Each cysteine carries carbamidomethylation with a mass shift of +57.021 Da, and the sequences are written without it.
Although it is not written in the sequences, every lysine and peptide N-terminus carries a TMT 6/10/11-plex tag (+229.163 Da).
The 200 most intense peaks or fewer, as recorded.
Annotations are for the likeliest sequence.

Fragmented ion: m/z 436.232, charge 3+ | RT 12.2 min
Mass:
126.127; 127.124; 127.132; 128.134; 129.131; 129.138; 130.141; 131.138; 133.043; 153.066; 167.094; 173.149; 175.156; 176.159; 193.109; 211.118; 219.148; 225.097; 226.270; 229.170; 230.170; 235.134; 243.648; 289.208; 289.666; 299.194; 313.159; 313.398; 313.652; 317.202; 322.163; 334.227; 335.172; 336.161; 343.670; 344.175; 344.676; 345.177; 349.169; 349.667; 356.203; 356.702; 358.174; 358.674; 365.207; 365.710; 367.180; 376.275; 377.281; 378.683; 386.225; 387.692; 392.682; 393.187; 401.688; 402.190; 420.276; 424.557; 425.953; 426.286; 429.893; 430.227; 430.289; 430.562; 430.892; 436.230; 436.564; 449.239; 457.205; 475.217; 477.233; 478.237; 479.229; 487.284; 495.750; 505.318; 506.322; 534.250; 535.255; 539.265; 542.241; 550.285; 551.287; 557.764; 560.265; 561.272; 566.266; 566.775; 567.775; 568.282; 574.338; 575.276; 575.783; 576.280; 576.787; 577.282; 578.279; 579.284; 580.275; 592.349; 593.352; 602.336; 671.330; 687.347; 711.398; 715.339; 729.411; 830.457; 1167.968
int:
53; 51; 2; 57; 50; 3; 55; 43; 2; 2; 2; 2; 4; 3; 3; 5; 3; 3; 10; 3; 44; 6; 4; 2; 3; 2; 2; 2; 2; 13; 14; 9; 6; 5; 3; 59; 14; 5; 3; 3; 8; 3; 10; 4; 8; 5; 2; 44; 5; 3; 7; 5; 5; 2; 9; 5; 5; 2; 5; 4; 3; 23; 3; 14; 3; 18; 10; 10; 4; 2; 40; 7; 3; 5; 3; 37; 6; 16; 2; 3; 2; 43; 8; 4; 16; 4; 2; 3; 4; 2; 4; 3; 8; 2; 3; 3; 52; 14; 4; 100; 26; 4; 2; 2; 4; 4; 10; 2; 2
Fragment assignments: 126.127 reporter | 127.124 reporter | 127.132 reporter | 128.134 reporter | 129.131 reporter | 129.138 reporter | 130.141 reporter | 131.138 reporter | 133.043 Imm-C(cam) | 225.097 internal HS | 230.170 cleaved tag | 289.208 a(1) | 317.202 b(1) | 349.169 b(4)-H2O++ | 349.667 b(4)-H2O++ iso1 | 356.203 y(4)-H2O++ | 356.702 y(4)-H2O++ iso1 | 358.174 b(4)++ | 358.674 b(4)++ iso1 | 365.207 y(4)++ | 365.710 y(4)++ iso1 | 376.275 y(1) | 377.281 y(1) iso1 | 392.682 b(5)-H2O++ | 393.187 b(5)-H2O++ iso1 | 401.688 b(5)++ | 402.190 b(5)++ iso1 | 430.227 p-H2O+++ | 430.562 p-H2O+++ iso1 | 430.892 p-H2O+++ iso2 | 436.230 p+++ | 436.564 p+++ iso1 | 449.239 a(2) | 457.205 b(6)-H2O++ | 477.233 b(2) | 478.237 b(2) iso1 | 495.750 y(6)++ | 505.318 y(2) | 506.322 y(2) iso1 | 550.285 a(3) | 551.287 a(3) iso1 | 560.265 b(3)-H2O | 561.272 b(3)-H2O iso1 | 574.338 y(3)-H2O | 578.279 b(3) | 579.284 b(3) iso1 | 592.349 y(3) | 593.352 y(3) iso1 | 687.347 a(4) | 711.398 y(4)-H2O | 715.339 b(4) | 729.411 y(4) | 830.457 y(5)
Possible identities:
#1 SCTHSEK (99%)
PTMs: only the fixed ones
Molecular formula: C48[13C]8H93N13[15N]2O18S
Explained intensity: 77%
Source protein: Urokinase plasminogen activator surface receptor (PLAUR, Q03405)
Organism: Homo sapiens
Measured neutral mass: 1305.674 Da
Order not shown by the fragments: none

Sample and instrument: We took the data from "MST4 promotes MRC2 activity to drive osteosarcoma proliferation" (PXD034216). Sample species: Homo sapiens. Sample details: strain: SaOS-2; material: osteosarcoma cells; tmt mix: MST4 overexpression and empty vector control, three replicates each. Proteins were digested with trypsin. Measured on Orbitrap Fusion (HCD).